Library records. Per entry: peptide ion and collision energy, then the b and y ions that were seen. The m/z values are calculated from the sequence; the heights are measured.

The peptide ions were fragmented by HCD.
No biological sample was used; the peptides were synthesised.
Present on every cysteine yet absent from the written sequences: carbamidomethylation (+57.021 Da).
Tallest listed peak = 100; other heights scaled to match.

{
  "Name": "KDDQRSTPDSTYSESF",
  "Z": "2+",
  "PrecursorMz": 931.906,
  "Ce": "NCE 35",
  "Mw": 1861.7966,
  "peaks": [[166.086,66,"y1"],[244.129,14,"b2"],[253.118,100,"y2"],[359.156,34,"b3"],[382.161,7,"y3"],[469.193,7,"y4"],[487.215,2,"b4"],[522.241,32,"b9²⁺"],[565.757,18,"b10²⁺"],[616.281,46,"b11²⁺"],[643.316,19,"b5"],[688.802,18,"y12²⁺"],[697.813,32,"b12²⁺"],[730.348,12,"b6"],[741.329,26,"b13²⁺"],[805.850,15,"b14²⁺"],[831.396,45,"b7"],[849.366,8,"b15²⁺"],[1032.416,5,"y9"],[1043.475,67,"b9"],[1130.507,14,"b10"],[1220.495,4,"y11"],[1231.555,14,"b11"],[1376.596,3,"y12"],[1394.618,10,"b12"]]
}

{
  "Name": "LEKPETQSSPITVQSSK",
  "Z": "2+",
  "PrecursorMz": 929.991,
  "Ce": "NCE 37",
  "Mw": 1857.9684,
  "peaks": [[147.113,31,"y1"],[234.145,32,"y2"],[243.134,25,"b2"],[321.177,73,"y3"],[371.229,6,"b3"],[449.235,64,"y4"],[548.304,52,"y5"],[597.324,7,"b5"],[649.352,77,"y6"],[744.881,15,"y14²⁺"],[808.928,10,"y15²⁺"],[826.430,10,"b7"],[859.488,100,"y8"],[913.463,8,"b8"],[946.520,30,"y9"],[1000.495,10,"b9"],[1033.552,49,"y10"],[1161.611,12,"y11"],[1262.659,21,"y12"],[1488.754,45,"y14"]]
}

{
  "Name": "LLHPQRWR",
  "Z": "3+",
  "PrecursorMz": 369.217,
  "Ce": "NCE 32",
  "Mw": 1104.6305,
  "peaks": [[175.119,8,"y1"],[227.175,1,"b2"],[323.183,2,"y4²⁺"],[361.198,5,"y2"],[364.234,3,"b3"],[371.709,100,"y5²⁺"],[440.238,38,"y6²⁺"],[496.780,15,"y7²⁺"],[645.358,2,"y4"],[742.411,12,"y5"]]
}

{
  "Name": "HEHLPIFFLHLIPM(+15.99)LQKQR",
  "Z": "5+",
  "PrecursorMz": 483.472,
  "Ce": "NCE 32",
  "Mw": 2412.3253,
  "peaks": [[175.119,14,"y1"],[202.587,25,"b3²⁺"],[259.130,11,"b4²⁺"],[267.109,41,"b2"],[303.178,16,"y2"],[307.656,14,"b5²⁺"],[404.168,95,"b3"],[410.229,5,"y6²⁺"],[424.561,5,"b10³⁺"],[427.248,41,"y10³⁺"],[431.272,32,"y3"],[437.732,11,"b7²⁺"],[458.755,100,"y7²⁺"],[462.256,7,"b11³⁺"],[464.943,7,"y11³⁺"],[511.266,11,"b8²⁺"],[513.966,9,"y12³⁺"],[515.297,14,"y8²⁺"],[517.252,39,"b4"],[559.331,25,"y4"],[562.989,30,"y13³⁺"],[571.839,14,"y9²⁺"],[600.683,9,"y14³⁺"],[633.034,11,"y15³⁺"],[636.338,7,"b10²⁺"],[640.369,25,"y10²⁺"],[672.415,23,"y5"],[692.880,7,"b11²⁺"],[696.911,9,"y11²⁺"],[749.422,7,"b12²⁺"],[770.445,9,"y12²⁺"],[819.451,5,"y6"],[843.979,16,"y13²⁺"],[874.457,7,"b7"],[900.521,7,"y14²⁺"],[916.503,66,"y7"],[1021.525,2,"b8"],[1029.587,11,"y8"],[1142.671,9,"y9"]]
}

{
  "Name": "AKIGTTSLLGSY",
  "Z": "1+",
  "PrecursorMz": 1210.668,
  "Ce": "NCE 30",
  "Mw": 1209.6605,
  "peaks": [[200.139,20,"b2"],[313.223,16,"b3"],[326.135,8,"y3"],[370.245,12,"b4"],[439.219,10,"y4"],[471.293,16,"b5"],[552.303,6,"y5"],[572.340,25,"b6"],[639.335,7,"y6"],[659.372,42,"b7"],[772.456,100,"b8"],[885.540,97,"b9"],[898.452,7,"y9"],[942.562,29,"b10"],[1029.594,37,"b11"]]
}

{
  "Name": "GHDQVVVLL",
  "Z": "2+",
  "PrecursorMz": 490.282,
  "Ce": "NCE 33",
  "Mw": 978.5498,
  "peaks": [[132.102,22,"y1"],[195.088,5,"b2"],[245.186,32,"y2"],[269.124,3,"b5²⁺"],[310.115,6,"b3"],[318.659,10,"b6²⁺"],[368.193,1,"b7²⁺"],[438.173,19,"b4"],[537.242,64,"b5"],[636.310,100,"b6"],[735.378,57,"b7"],[848.462,7,"b8"]]
}

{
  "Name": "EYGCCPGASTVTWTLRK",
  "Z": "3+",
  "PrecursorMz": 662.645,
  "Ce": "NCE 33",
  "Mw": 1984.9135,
  "peaks": [[147.113,4,"y1"],[293.113,5,"b2"],[303.214,6,"y2"],[402.740,4,"y6²⁺"],[416.298,4,"y3"],[452.274,2,"y7²⁺"],[510.165,1,"b4"],[517.346,17,"y4"],[546.314,6,"y9²⁺"],[581.833,4,"y10²⁺"],[610.343,15,"y11²⁺"],[658.870,100,"y12²⁺"],[670.196,3,"b5"],[703.425,22,"y5"],[738.885,40,"y13²⁺"],[804.473,51,"y6"],[818.900,3,"y14²⁺"],[847.411,12,"y15²⁺"],[903.541,17,"y7"],[1004.589,15,"y8"],[1091.621,25,"y9"],[1162.658,7,"y10"],[1219.679,13,"y11"],[1316.732,23,"y12"]]
}

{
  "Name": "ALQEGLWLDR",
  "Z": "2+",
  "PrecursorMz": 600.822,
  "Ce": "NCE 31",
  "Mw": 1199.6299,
  "peaks": [[175.119,57,"y1"],[185.128,45,"b2"],[290.146,18,"y2"],[313.187,20,"b3"],[403.230,34,"y3"],[442.230,5,"b4"],[499.251,5,"b5"],[508.762,9,"y8²⁺"],[565.304,5,"y9²⁺"],[589.309,86,"y4"],[612.335,2,"b6"],[702.393,16,"y5"],[759.415,100,"y6"],[798.414,2,"b7"],[888.457,93,"y7"],[1016.516,59,"y8"],[1129.600,2,"y9"]]
}

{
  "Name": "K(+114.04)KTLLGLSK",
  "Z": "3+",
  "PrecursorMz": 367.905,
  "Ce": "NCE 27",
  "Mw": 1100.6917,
  "peaks": [[147.113,10,"y1"],[202.629,4,"y4²⁺"],[234.145,39,"y2"],[259.171,10,"y5²⁺"],[347.229,11,"y3"],[349.732,2,"b5²⁺"],[404.250,100,"y4"],[430.284,3,"y8²⁺"],[472.288,5,"b3"],[517.334,35,"y5"],[585.372,13,"b4"],[630.419,6,"y6"],[698.456,4,"b5"],[731.466,18,"y7"],[755.477,2,"b6"],[859.561,8,"y8"]]
}

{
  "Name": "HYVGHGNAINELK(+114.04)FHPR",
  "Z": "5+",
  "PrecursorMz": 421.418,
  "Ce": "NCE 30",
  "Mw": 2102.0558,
  "peaks": [[175.119,9,"y1"],[272.172,47,"y2"],[278.653,2,"y4²⁺"],[297.643,10,"b5²⁺"],[301.130,8,"b2"],[326.154,16,"b6²⁺"],[383.175,100,"b7²⁺"],[399.722,9,"y5²⁺"],[409.231,21,"y3"],[418.694,91,"b8²⁺"],[456.264,10,"y6²⁺"],[457.219,4,"b4"],[475.236,5,"b9²⁺"],[520.785,4,"y7²⁺"],[532.257,6,"b10²⁺"],[556.299,31,"y4"],[577.807,8,"y8²⁺"],[594.278,4,"b5"],[596.778,1,"b11²⁺"],[798.437,10,"y5"],[836.380,2,"b8"],[911.521,5,"y6"]]
}

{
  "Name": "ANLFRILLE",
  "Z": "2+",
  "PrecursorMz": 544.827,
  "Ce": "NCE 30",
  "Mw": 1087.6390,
  "peaks": [[148.060,82,"y1"],[186.087,94,"b2"],[261.145,80,"y2"],[299.171,18,"b3"],[301.674,4,"b5²⁺"],[358.216,10,"b6²⁺"],[374.229,3,"y3"],[414.758,7,"b7²⁺"],[452.287,3,"y7²⁺"],[471.300,3,"b8²⁺"],[602.341,19,"b5"],[643.414,34,"y5"],[715.425,39,"b6"],[790.482,89,"y6"],[828.509,100,"b7"],[903.566,64,"y7"],[941.593,46,"b8"],[1017.609,4,"y8"]]
}